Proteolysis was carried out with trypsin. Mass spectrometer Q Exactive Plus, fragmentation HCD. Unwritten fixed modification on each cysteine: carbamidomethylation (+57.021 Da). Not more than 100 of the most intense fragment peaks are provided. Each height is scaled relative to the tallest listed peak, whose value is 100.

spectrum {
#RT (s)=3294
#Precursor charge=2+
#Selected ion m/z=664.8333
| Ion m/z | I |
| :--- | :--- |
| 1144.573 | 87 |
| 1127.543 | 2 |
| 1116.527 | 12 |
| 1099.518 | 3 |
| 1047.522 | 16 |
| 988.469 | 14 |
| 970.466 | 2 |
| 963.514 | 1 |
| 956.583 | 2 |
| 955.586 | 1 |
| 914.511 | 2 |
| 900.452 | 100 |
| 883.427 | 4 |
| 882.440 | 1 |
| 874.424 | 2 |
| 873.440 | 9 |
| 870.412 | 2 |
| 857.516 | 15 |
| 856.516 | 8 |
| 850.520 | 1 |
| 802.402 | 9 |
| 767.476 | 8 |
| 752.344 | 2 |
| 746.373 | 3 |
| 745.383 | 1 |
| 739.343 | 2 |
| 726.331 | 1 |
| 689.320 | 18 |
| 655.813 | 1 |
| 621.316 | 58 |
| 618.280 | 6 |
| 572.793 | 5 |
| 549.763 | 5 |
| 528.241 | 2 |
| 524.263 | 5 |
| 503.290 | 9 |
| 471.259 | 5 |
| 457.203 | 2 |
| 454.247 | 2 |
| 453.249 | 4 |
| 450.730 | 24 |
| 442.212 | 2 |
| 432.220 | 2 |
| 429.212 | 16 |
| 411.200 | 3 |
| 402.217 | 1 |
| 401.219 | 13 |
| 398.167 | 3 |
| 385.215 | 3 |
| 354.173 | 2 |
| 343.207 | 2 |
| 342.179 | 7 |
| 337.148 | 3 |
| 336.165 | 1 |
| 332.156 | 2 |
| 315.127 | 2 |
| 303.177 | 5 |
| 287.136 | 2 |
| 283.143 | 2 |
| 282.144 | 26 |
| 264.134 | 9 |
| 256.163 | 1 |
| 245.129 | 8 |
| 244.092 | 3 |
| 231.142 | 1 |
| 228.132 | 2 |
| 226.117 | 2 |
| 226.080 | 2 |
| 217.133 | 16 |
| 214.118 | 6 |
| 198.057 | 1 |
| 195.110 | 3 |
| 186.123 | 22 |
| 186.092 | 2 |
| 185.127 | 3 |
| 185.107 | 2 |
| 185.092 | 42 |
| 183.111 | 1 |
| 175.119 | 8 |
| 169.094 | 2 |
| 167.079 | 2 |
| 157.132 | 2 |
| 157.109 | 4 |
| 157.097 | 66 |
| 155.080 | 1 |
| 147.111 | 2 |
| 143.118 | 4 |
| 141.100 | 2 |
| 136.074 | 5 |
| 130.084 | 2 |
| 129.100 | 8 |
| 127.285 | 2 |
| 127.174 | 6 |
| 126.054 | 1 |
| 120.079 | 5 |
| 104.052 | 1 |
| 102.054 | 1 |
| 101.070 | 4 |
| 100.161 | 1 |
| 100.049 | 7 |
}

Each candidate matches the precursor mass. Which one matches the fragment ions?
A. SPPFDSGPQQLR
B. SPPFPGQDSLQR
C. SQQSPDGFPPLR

Option B. Matched ions (b and y): 11 for A, 14 for B and 4 for C.

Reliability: firm
Annotation: immonium Q 101.07, immonium F 120.08, internal-PG 155.08, a2+ 157.10, y1-H2O+ 157.11, b2-H2O+ 167.08, y1+ 175.12, b2+ 185.09, internal-PP 195.11, internal-PF-CO 217.13, internal-QD 244.09, internal-PF 245.13, b3-H2O+ 264.13, b3+ 282.14, y2+ 303.18, internal-PPF 342.18, internal-PGQD 398.17, a4+ 401.22, b4-H2O+ 411.20, b4+ 429.21, y8-NH3++ 442.21, y8++ 450.73, y4+ 503.29, y9++ 524.26, y10++ 572.79, y11++ 621.32, y6+ 746.37, y8-H2O+ 882.44, y8-NH3+ 883.43, y8+ 900.45, y9+ 1047.52, y10-NH3+ 1127.54, y10+ 1144.57